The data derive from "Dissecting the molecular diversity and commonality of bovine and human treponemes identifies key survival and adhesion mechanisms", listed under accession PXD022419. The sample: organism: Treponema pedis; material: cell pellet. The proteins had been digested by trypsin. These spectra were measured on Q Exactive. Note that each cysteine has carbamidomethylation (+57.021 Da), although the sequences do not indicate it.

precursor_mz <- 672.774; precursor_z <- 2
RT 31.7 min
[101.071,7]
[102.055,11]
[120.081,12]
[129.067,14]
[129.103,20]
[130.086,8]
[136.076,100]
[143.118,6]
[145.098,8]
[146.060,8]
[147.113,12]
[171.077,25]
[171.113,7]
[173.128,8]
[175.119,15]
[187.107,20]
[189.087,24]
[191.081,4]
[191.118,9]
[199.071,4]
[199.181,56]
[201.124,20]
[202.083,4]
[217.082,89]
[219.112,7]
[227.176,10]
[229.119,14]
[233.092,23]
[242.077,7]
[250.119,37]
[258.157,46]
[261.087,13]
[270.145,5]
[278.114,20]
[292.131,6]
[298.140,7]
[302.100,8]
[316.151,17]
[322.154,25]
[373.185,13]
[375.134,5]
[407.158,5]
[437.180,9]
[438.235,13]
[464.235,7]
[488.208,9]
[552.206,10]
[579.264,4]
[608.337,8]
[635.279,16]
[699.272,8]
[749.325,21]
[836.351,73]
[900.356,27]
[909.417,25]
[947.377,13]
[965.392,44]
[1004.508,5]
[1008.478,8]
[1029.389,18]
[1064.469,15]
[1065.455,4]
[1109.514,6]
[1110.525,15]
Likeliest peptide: TDVESNFDDM(+15.99)R
Assignment confidence: 99%
Other possibilities: none
Share of listed intensity explained: 46%
Cleavages seen: 9 of 10
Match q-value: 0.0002
From protein: Major outer sheath protein (TPE_2758, S5ZXI9)
Order taken from the database: T1-D2
What each peak is: 102.06 (imm. E), 120.08 (imm. F), 175.12 (y1), 189.09 (a2), 199.07 (b2-H2O), 217.08 (b2), 258.16 (y2-CH4SO), 298.14 (b3-H2O), 316.15 (b3), 322.15 (y2), 373.19 (y3-CH4SO), 407.16 (y6(2+)), 437.18 (y3), 488.21 (y4-CH4SO), 552.21 (y4), 635.28 (y5-CH4SO), 699.27 (y5), 749.33 (y6-CH4SO), 836.35 (y7-CH4SO), 900.36 (y7), 965.39 (y8-CH4SO), 1029.39 (y8), 1064.47 (y9-CH4SO)
Looks chimeric with: IIYNGEDVTVSDKDSTEK [z=3] - 147.11 (y1), 227.18 (b2), 464.24 (y4), 579.26 (y5), 909.42 (y8), 1008.48 (y9)